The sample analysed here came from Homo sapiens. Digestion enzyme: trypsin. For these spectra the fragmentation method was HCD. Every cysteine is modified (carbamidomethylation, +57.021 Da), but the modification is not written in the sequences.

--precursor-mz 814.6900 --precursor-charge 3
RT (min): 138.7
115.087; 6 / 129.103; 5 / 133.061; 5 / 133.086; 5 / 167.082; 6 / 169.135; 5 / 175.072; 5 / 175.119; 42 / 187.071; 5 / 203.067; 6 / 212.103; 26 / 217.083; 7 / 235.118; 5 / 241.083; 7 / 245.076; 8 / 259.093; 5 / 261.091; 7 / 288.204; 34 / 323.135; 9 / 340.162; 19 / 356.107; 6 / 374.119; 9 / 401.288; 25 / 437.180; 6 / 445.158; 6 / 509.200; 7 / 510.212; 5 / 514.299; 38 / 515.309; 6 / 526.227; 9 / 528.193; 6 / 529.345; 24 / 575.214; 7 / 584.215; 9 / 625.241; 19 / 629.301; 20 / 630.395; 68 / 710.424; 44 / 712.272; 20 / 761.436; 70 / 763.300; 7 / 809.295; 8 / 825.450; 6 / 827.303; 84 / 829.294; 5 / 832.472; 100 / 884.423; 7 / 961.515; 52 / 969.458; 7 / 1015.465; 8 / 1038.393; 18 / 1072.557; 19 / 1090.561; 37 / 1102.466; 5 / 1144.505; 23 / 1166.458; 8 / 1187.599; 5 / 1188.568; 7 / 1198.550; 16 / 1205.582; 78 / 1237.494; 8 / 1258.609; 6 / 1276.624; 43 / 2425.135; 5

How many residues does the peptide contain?
21 residues in total.

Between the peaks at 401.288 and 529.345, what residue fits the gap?
The spacing of 128.057 matches glutamine (Q), whose residue mass is 128.059.

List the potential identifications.
DSPHM[Oxidation]QDPNQADEEAMTQIIR
Probability correct: 90%
Next best: n/a

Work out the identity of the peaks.
| m/z | ion |
|---|---|
| 175.119 | y1 |
| 288.204 | y2 |
| 401.288 | y3 |
| 529.345 | y4 |
| 630.395 | y5 |
| 761.436 | y6 |
| 832.472 | y7 |
| 961.515 | y8 |
| 1090.561 | y9 |
| 1205.582 | y10 |
| 1276.624 | y11 |
| 203.067 | b2 |
| 437.180 | b4 |
| 584.215 | b5 |
| 712.272 | b6 |
| 827.303 | b7 |
| 1038.393 | b9 |
| 1166.458 | b10 |
| 1237.494 | b11 |
| 1072.557 | y9-18 |
| 1188.568 | y10-17 |
| 1258.609 | y11-18 |
| 763.300 | b7-64 |
| 809.295 | b7-18 |
| 575.214 | b10-17^2 |
| 175.072 | a2 |
| 187.071 | int AD |
| 212.103 | int PN |
| 217.083 | int DE-28 |
| 235.118 | int PH |
| 241.083 | int EE-18 |
| 245.076 | int DE |
| 259.093 | int EE |
| 340.162 | int PNQ |
| 356.107 | int DEE-18 |
| 374.119 | int DEE |
| 445.158 | int ADEE |
| 510.212 | int PHM[Oxidation]Q |
| 526.227 | int PNQAD |
| 625.241 | int PHM[Oxidation]QD |

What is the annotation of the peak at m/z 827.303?
m/z 827.303, ion b7, the first 7 residues (DSPHMQD), charge 1+.

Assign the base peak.
The peak at m/z 832.472 is y7: the last 7 residues (AMTQIIR), charge 1+.